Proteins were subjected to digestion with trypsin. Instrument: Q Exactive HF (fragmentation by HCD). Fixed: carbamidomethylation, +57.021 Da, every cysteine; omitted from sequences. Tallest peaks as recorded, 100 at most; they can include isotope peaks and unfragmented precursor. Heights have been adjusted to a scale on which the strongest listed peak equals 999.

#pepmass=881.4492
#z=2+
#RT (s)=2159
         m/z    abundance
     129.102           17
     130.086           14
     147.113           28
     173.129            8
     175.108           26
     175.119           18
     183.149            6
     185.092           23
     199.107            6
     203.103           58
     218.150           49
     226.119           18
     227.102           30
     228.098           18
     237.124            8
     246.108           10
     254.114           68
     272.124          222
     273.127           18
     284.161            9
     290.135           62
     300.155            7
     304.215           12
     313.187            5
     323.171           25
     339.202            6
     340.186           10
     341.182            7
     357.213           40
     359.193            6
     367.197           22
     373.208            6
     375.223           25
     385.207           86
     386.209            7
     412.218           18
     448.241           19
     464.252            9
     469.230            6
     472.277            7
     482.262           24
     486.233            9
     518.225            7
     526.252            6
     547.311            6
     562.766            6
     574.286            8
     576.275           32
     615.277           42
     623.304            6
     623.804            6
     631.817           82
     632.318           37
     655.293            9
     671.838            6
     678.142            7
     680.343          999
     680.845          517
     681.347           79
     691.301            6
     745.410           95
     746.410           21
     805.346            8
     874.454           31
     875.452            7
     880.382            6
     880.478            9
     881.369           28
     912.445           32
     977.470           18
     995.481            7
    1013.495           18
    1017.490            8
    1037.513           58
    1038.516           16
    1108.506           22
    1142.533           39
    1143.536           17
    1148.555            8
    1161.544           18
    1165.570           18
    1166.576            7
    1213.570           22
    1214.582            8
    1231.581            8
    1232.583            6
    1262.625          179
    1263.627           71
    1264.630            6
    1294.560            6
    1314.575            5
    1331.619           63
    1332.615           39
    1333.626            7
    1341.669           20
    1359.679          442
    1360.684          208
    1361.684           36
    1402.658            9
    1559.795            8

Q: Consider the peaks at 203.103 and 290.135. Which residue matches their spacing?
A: The match is serine (S): gap 87.032, residue mass 87.032.

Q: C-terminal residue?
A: Lysine, written K.

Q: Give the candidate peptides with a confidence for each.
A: {"TTSLPPQYEPTVTEAK": "high"}

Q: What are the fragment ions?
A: {"129.10": "y1-H2O", "130.09": "y1-NH3", "147.11": "y1", "175.11": "a2", "185.09": "b2-H2O", "199.11": "internal-PT", "203.10": "b2", "218.15": "y2", "226.12": "internal-PQ", "227.10": "internal-EP", "272.12": "b3-H2O", "273.13": "b3-H2O isotope", "290.14": "b3", "323.17": "internal-PPQ", "385.21": "b4-H2O", "386.21": "b4-H2O isotope", "448.24": "y4", "482.26": "b5-H2O", "486.23": "internal-PPQY", "518.23": "internal-PQYE", "547.31": "y5", "574.29": "y10-H2O++", "615.28": "internal-PPQYE", "623.30": "y11-NH3++", "623.80": "y11-NH3++ isotope", "631.82": "y11++", "632.32": "y11++ isotope", "680.34": "y12++", "680.85": "y12++ isotope", "681.35": "y12++ 2nd isotope", "745.41": "y7", "746.41": "y7 isotope", "874.45": "y8", "875.45": "y8 isotope", "1017.49": "b9", "1037.51": "y9", "1038.52": "y9 isotope", "1148.56": "y10-NH3", "1165.57": "y10", "1166.58": "y10 isotope", "1262.63": "y11", "1263.63": "y11 isotope", "1264.63": "y11 2nd isotope", "1341.67": "y12-H2O", "1359.68": "y12", "1360.68": "y12 isotope", "1361.68": "y12 2nd isotope", "1559.80": "y14"}

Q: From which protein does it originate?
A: Valine--tRNA ligase (valS, Q55522), residues 2 to 17.